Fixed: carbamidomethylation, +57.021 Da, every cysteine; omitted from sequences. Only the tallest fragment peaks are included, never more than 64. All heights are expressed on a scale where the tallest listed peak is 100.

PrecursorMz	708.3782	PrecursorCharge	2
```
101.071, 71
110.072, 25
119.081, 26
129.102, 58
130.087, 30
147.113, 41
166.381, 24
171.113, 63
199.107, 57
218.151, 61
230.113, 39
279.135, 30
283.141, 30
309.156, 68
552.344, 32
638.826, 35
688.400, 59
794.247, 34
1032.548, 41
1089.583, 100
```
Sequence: PTQGGSSITQQLAK
Chance of being right: 90%
PTMs: none | Elemental formula: C59H102N18O22 | Calculated mass: 1414.7416 Da | Precursor mass error: +0.2 ppm | Bonds covered: 6 of 13 | Neutral mass: 1414.742 Da
Annotation: 1089.583 y11+, 101.071 imm Q, 309.156 b3-H2O+, 171.113 a2+, 218.151 y2+, 688.400 y6+, 129.102 y1-H2O+, 199.107 b2+, 147.113 y1+, 1032.548 y10+, 230.113 internal TQ, 130.087 y1-NH3+

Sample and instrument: The protease here was trypsin. Acquired on Q Exactive HF with HCD.